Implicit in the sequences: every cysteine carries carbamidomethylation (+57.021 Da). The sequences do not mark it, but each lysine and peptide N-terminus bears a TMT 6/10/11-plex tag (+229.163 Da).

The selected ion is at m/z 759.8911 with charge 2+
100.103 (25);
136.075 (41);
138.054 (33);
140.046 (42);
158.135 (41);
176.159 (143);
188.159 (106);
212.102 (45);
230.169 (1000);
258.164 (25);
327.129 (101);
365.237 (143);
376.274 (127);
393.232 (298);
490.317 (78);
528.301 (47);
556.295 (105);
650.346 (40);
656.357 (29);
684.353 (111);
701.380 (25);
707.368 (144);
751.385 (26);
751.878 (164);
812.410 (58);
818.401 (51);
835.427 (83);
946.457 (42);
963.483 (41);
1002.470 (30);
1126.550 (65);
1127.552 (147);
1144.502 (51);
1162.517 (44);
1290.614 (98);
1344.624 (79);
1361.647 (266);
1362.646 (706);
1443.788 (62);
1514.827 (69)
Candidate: YYQQGCNK
Certainty: 99%
PTMs: only the fixed ones | Theoretical neutral mass: 1517.7702 Da | Precursor mass error: -1.7 ppm | Intensity explained: 52% | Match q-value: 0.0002 | From protein: NTR domain-containing protein (NEMVEDRAFT_v1g238195, A7RH10) | Organism: Nematostella vectensis | Measured neutral mass: 1517.768 Da
Ions assigned:
136.075: Imm-Y
230.169: cleaved tag
365.237: a1+
376.274: y1+
393.232: b1+
490.317: y2+
528.301: a2+
556.295: b2+
650.346: y3+
656.357: a3+
684.353: b3+
707.368: y4+
812.410: b4+
818.401: y5-NH3+
835.427: y5+
946.457: y6-NH3+
963.483: y6+
1126.550: y7+

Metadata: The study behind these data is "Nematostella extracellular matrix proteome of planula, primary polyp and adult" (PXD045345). Taxon: Nematostella vectensis. The sample: material: decellularized mesoglea (extracellular matrix). Proteins were digested with trypsin. The mass spectrometer was Q Exactive.